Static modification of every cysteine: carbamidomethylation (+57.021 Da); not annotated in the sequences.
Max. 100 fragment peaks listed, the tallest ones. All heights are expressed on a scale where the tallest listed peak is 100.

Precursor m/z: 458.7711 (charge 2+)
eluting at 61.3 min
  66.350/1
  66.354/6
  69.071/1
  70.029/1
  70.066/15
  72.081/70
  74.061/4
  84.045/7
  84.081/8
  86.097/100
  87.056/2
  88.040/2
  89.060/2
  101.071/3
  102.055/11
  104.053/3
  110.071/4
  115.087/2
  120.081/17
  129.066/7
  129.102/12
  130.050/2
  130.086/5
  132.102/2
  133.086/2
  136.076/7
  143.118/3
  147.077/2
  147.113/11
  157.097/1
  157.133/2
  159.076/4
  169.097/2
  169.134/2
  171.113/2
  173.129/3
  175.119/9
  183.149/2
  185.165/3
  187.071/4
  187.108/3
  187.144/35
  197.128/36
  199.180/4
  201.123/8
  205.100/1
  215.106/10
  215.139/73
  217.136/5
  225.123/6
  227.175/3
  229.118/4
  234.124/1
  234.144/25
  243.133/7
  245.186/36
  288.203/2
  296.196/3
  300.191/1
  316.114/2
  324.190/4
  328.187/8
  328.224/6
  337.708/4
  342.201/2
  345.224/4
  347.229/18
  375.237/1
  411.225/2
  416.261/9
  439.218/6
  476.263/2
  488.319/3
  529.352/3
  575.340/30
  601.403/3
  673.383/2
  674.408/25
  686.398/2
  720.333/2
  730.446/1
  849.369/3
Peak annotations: y1 +K 147.113, y2 +S 234.144, y3 +L 347.229, y5 +DI 575.340, y6 +V 674.408, y6^2 337.708, b2 +EI 243.133, b3 +V 342.201, y1-18 129.102, y1-17 130.086, b2-18 225.123, b3-18 324.190, b4-18 439.218, a1 102.055, a2 215.139, int(LS-28) 173.129, int(IL-28) 199.180, int(LS) 201.123, int(IL) 227.175, int(DI) 229.118, int(IVD) 328.187, imm(V) 72.081, imm(E-18) 84.045, imm(K-17) 84.081, imm(L/I) 86.097, imm(D) 88.040
First choice: EIVDILSK 95%
Modified residues: none
Theoretical neutral mass: 915.5277 Da
Bonds covered: 5 of 7
Protein match: Ankyrin repeat protein 1 (GL50803_00102813, A8BAG8)
Position in protein: 336-343
Taxon: Giardia intestinalis
Measured neutral mass: 915.528 Da

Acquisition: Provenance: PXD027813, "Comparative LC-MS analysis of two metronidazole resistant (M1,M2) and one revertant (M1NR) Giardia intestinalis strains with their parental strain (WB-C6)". Taxonomy: Giardia lamblia ATCC 50803. Sample conditions: material: trophozoite cells; medium: TYI-S-33; strain: WB-C6; genotype: parental, metronidazole sensitive. Protease: trypsin. Mass spectrometer: Q Exactive Plus. Fragmentation method: HCD.